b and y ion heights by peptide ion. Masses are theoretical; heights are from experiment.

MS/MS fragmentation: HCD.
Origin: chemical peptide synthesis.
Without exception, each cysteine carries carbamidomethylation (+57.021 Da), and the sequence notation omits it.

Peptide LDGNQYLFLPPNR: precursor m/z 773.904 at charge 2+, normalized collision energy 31
(175.119,3) "y(1)"
(229.118,3) "b(2)"
(286.140,1) "b(3)"
(289.162,1) "y(2)"
(386.215,6) "y(3)"
(400.183,4) "b(4)"
(483.267,100) "y(4)"
(528.241,4) "b(5)"
(596.352,22) "y(5)"
(691.305,3) "b(6)"
(743.420,33) "y(6)"
(804.389,1) "b(7)"
(856.504,32) "y(7)"
(951.457,2) "b(8)"
(1019.567,26) "y(8)"
(1064.541,1) "b(9)"
(1147.626,5) "y(9)"
(1261.669,1) "y(10)"
(1318.690,2) "y(11)"
(1433.717,1) "y(12)"

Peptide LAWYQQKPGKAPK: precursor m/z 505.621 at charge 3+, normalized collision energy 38
(147.113,47) "y(1)"
(185.128,33) "b(2)"
(244.166,100) "y(2)"
(315.203,26) "y(3)"
(371.208,5) "b(3)"
(491.296,5) "y(9)++"
(500.319,9) "y(5)"
(572.827,43) "y(10)++"
(597.372,90) "y(6)"
(636.348,5) "b(11)++"
(665.867,19) "y(11)++"
(701.385,18) "y(12)++"
(725.467,27) "y(7)"
(853.525,11) "y(8)"
(981.584,14) "y(9)"
(1144.647,11) "y(10)"

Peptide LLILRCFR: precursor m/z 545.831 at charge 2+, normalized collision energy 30
(175.119,88) "y(1)"
(227.175,100) "b(2)"
(340.259,20) "b(3)"
(376.205,8) "y(5)++"
(432.747,21) "y(6)++"
(482.218,11) "y(3)"
(489.289,25) "y(7)++"
(609.445,8) "b(5)"
(916.544,13) "b(7)"

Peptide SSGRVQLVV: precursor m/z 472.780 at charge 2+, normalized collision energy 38
(118.086,24) "y(1)"
(175.071,8) "b(2)"
(217.155,12) "y(2)"
(308.164,8) "b(6)++"
(388.194,14) "b(4)"
(487.262,13) "b(5)"
(615.321,100) "b(6)"
(728.405,77) "b(7)"
(770.488,6) "y(7)"
(827.473,8) "b(8)"

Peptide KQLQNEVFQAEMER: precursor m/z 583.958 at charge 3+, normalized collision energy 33
(175.119,92) "y(1)"
(249.655,2) "b(4)++"
(257.161,8) "b(2)"
(304.162,15) "y(2)"
(306.677,6) "b(5)++"
(370.245,14) "b(3)"
(371.198,19) "b(6)++"
(435.202,34) "y(3)"
(498.303,13) "b(4)"
(558.296,7) "b(9)++"
(564.245,44) "y(4)"
(612.346,26) "b(5)"
(635.282,100) "y(5)"
(741.389,57) "b(6)"
(763.340,57) "y(6)"
(840.457,34) "b(7)"
(910.409,55) "y(7)"
(987.526,8) "b(8)"
(1009.477,4) "y(8)"